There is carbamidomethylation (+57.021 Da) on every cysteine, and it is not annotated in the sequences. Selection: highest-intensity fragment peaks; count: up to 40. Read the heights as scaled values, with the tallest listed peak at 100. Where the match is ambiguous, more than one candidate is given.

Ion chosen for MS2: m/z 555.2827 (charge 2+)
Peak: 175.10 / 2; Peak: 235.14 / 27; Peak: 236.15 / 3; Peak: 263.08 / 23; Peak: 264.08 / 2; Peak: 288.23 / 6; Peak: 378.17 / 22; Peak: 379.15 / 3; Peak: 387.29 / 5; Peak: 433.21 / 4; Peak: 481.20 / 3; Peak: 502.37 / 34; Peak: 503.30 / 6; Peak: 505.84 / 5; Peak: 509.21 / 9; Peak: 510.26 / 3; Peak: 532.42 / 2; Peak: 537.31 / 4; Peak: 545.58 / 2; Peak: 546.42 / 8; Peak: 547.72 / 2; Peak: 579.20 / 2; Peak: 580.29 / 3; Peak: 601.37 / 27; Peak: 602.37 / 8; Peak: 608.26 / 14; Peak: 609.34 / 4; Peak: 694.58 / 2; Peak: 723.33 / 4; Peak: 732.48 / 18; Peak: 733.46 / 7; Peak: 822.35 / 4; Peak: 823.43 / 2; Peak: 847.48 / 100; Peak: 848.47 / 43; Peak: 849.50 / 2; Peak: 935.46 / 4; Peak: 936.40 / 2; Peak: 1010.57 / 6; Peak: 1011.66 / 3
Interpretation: VYDMVDVLR
Match confidence: very high, 99%
Next best: none close
PTMs: none
Elemental formula: C49H80N12O15S
Monoisotopic mass: 1108.5587 Da
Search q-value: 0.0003
Protein match: Dihydrodipicolinate reductase N-terminal domain-containing protein (CHLRE_16g656300v5, A8J8G6)
Organism: Chlamydomonas reinhardtii
Measured neutral mass: 1108.551 Da
Stretches of unproven order: none
What each peak is:
* 175.10 = y1
* 235.14 = a2
* 263.08 = b2
* 288.23 = y2
* 378.17 = b3
* 379.15 = b3 iso1
* 387.29 = y3
* 481.20 = a4
* 502.37 = y4
* 503.30 = y4 iso1
* 505.84 = y8++
* 509.21 = b4
* 510.26 = b4 iso1
* 546.42 = p-H2O++
* 580.29 = a5
* 601.37 = y5
* 602.37 = y5 iso1
* 608.26 = b5
* 609.34 = b5 iso1
* 723.33 = b6
* 732.48 = y6
* 733.46 = y6 iso1
* 822.35 = b7
* 823.43 = b7 iso1
* 847.48 = y7
* 848.47 = y7 iso1
* 935.46 = b8
* 936.40 = b8 iso1
* 1010.57 = y8
* 1011.66 = y8 iso1

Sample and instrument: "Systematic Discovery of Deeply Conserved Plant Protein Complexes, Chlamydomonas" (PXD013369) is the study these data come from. Material from Chlamydomonas reinhardtii was analysed. Experimental condition: run type: fraction series; strain: UTEX 2337 (cell wall-less); material: whole cells; extract: nuclear extract (CelLytic PN kit); method: size exclusion fractionation (BioSep-SEC-s4000), Orbitrap Fusion; fraction: 34. The proteins had been digested by trypsin. Fragment masses are of low resolution, good to about 0.5 m/z.